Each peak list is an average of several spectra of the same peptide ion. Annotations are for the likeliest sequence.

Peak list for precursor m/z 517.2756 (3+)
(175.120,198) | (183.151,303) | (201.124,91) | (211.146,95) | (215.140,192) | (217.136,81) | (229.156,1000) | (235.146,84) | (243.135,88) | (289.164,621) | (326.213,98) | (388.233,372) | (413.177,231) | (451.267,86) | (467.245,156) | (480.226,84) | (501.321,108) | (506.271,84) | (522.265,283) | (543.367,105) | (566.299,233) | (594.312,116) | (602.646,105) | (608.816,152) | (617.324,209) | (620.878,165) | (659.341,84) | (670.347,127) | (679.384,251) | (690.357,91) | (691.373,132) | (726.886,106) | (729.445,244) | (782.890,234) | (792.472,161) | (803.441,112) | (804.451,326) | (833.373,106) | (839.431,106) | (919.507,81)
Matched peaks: y1 175.120, y5 543.367, y6 729.445, y11^2+ 670.347, y12^2+ 726.886, b2 211.146, a2 183.151
Leading candidate: PIDDDHKWVVLGR
Chance of being right: 90%
Next best: none found
Formula: C70H108N20O20; Theoretical neutral mass: 1548.8049 Da; Intensity explained: 16%; Cleavages seen: 5 of 12; From protein: Outer membrane protein assembly factor BamA (bamA, P0A940); Species: Escherichia coli; Stretches of unproven order: D3-K7, V9-G12

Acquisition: The material is from Escherichia coli. Fragmentation: HCD.